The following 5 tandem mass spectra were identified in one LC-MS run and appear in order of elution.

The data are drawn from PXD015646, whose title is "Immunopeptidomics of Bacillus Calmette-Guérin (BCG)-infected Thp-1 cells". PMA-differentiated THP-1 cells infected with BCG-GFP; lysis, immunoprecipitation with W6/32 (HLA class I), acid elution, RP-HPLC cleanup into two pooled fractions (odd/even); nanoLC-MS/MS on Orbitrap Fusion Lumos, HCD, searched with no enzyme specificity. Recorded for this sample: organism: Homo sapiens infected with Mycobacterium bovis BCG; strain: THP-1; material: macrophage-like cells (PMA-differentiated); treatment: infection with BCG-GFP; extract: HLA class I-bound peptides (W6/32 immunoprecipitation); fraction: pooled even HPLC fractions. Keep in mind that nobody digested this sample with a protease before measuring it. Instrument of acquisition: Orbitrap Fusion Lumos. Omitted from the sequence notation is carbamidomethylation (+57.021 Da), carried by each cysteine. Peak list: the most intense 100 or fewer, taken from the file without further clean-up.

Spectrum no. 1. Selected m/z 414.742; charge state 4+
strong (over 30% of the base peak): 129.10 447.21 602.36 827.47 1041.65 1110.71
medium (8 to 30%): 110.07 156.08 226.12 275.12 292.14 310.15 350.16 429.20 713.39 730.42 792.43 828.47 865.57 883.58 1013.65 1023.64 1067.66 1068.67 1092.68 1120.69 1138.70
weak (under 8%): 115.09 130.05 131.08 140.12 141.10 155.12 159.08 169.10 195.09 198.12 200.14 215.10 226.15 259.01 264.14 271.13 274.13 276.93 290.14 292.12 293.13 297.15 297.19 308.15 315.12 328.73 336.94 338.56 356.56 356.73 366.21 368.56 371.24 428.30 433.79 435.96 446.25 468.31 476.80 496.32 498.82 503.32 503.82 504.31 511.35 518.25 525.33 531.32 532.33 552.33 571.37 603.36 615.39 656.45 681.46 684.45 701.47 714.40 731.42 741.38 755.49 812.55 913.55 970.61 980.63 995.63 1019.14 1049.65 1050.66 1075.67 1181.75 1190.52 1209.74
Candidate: KRSKALKASAPAPGHH
Reliability: 99%
Alternative assignments: none
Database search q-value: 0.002
Marked peaks:
* 1041.65 = b10
* 447.21 = y4
* 1110.71 = a11
* 1138.70 = b11
* 156.08 = y1
* 1023.64 = b10-H2O
* 110.07 = imm H
* 883.58 = b8
* 292.14 = int(PGH)
* 828.47 = precursor^2
* 1013.65 = a10
* 429.20 = y4-H2O
* 865.57 = b8-H2O
* 226.12 = int(APG)
* 275.12 = y2-H2O
* 350.16 = y3
* 1120.69 = b11-H2O
* 812.55 = b7
* 970.61 = b9
* 1209.74 = b12
* 141.10 = int(AP-CO)
* 518.25 = y5
* 293.13 = y2
* 684.45 = b6
* 169.10 = int(AP)
* 1181.75 = a12
* 476.80 = b9-H2O^2
* 131.08 = int(AS-CO)
* 571.37 = b5
* 308.15 = y6^2
* 195.09 = int(GH)
* 159.08 = int(AS)
* 200.14 = int(KA)
* 656.45 = a6

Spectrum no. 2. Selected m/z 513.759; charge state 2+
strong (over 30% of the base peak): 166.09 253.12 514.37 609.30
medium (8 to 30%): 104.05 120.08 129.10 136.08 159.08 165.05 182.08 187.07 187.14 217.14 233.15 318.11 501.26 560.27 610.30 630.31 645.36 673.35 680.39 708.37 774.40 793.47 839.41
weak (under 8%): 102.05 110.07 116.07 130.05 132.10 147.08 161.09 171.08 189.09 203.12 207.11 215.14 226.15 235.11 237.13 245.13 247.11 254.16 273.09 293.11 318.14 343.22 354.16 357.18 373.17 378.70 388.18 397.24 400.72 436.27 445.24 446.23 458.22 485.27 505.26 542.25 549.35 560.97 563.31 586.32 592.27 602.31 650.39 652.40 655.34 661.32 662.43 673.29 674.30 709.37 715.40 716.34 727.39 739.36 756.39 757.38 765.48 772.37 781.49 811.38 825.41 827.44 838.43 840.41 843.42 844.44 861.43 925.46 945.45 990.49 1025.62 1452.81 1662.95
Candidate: TSKQDLTSF
Reliability: 99%
Alternative assignments: none
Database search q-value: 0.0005
Marked peaks:
* 253.12 = y2
* 166.09 = y1
* 120.08 = imm F
* 774.40 = b7
* 673.35 = b6
* 560.27 = b5
* 645.36 = a6
* 189.09 = b2
* 756.39 = b7-H2O
* 843.42 = b8-H2O
* 655.34 = b6-H2O
* 161.09 = a2
* 838.43 = y7
* 925.46 = y8
* 235.11 = y2-H2O
* 861.43 = b8
* 378.70 = b7-H2O^2
* 445.24 = b4
* 171.08 = b2-H2O
* 354.16 = y3
* 542.25 = b5-H2O
* 357.18 = int(QDL)
* 485.27 = int(KQDL)
* 458.22 = int(QDLT)

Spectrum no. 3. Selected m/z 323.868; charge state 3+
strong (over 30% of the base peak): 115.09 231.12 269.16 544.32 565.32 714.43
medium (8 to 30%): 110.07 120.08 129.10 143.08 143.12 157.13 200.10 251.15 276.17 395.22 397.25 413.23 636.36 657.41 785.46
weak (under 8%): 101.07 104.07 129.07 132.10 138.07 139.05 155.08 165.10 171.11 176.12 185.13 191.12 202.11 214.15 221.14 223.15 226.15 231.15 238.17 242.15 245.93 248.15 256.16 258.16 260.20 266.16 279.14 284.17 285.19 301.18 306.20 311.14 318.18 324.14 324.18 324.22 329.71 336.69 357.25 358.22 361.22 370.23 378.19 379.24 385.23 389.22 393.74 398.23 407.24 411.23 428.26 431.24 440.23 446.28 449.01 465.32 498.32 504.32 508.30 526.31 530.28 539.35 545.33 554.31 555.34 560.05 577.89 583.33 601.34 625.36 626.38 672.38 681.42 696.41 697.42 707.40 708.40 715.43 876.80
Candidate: IAAGIFKHL
Reliability: 90%
Alternative assignments: none
Marked peaks:
* 269.16 = y2
* 544.32 = y4
* 115.09 = int(AA-CO)
* 714.43 = y6
* 143.12 = int(GI-CO)
* 276.17 = int(FK)
* 110.07 = imm H
* 143.08 = int(AA)
* 120.08 = imm F
* 397.25 = y3
* 785.46 = y7
* 251.15 = y2-H2O
* 200.10 = int(AAG)
* 657.41 = y5
* 157.13 = a2
* 413.23 = int(FKH)
* 132.10 = y1
* 526.31 = y4-H2O
* 242.15 = int(AGI)
* 171.11 = int(GI)
* 266.16 = int(KH)
* 185.13 = b2
* 129.07 = int(AG)
* 318.18 = int(GIF)
* 545.33 = y4 isotope
* 379.24 = y3-H2O
* 101.07 = int(AG-CO)
* 446.28 = int(GIFK)
* 389.22 = int(AGIF)
* 256.16 = b3
* 715.43 = y6 isotope
* 238.17 = int(KH-CO)
* 411.23 = b8-NH3^2

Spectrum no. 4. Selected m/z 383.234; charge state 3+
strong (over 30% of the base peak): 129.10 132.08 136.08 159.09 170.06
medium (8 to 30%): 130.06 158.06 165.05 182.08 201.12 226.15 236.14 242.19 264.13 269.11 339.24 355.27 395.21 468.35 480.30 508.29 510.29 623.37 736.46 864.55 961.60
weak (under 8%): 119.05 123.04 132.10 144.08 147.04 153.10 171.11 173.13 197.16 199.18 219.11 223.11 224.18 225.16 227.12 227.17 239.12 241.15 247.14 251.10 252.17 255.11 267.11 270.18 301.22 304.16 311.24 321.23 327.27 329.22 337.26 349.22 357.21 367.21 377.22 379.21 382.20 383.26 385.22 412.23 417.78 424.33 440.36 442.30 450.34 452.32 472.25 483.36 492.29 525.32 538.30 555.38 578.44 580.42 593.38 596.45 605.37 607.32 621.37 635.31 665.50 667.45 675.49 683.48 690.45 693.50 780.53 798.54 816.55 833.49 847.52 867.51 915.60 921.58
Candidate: WPKILKISY
Reliability: 99%
Alternative assignments: none
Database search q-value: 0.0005
Marked peaks:
* 159.09 = imm W
* 136.08 = imm Y
* 182.08 = y1
* 510.29 = y4
* 395.21 = b3-NH3
* 269.11 = y2
* 468.35 = int(ILKI)
* 623.37 = y5
* 355.27 = int(KIL)
* 864.55 = y7
* 508.29 = b4-NH3
* 736.46 = y6
* 339.24 = int(PKI)
* 961.60 = y8
* 452.32 = int(PKIL)
* 621.37 = b5-NH3
* 580.42 = int(PKILK)
* 693.50 = int(PKILKI)
* 442.30 = int(LKIS)
* 329.22 = int(KIS)
* 412.23 = b3
* 483.36 = int(KILK)
* 251.10 = y2-H2O
* 847.52 = y7-NH3
* 525.32 = b4
* 605.37 = y5-H2O

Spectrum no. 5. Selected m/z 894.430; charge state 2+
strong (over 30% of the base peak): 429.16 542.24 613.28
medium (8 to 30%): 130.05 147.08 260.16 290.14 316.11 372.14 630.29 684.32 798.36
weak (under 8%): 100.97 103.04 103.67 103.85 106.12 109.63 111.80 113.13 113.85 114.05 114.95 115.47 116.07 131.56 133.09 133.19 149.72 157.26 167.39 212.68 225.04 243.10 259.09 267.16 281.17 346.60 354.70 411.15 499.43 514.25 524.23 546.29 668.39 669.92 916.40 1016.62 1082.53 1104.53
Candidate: [+42.0106]-AEEGIAAGGVMDVNTALQ
Reliability: 99%
Alternative assignments: none
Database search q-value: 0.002
Marked peaks:
* 429.16 = b4
* 542.24 = b5
* 613.28 = b6
* 260.16 = y2
* 147.08 = y1
* 372.14 = b3
* 684.32 = b7
* 798.36 = b9
* 316.11 = int(EEG)
* 130.05 = y1-NH3
* 514.25 = a5
* 243.10 = b2
* 546.29 = y5
* 1104.53 = y11
* 411.15 = b4-H2O
* 524.23 = b5-H2O
* 259.09 = int(EE)
* 114.05 = b1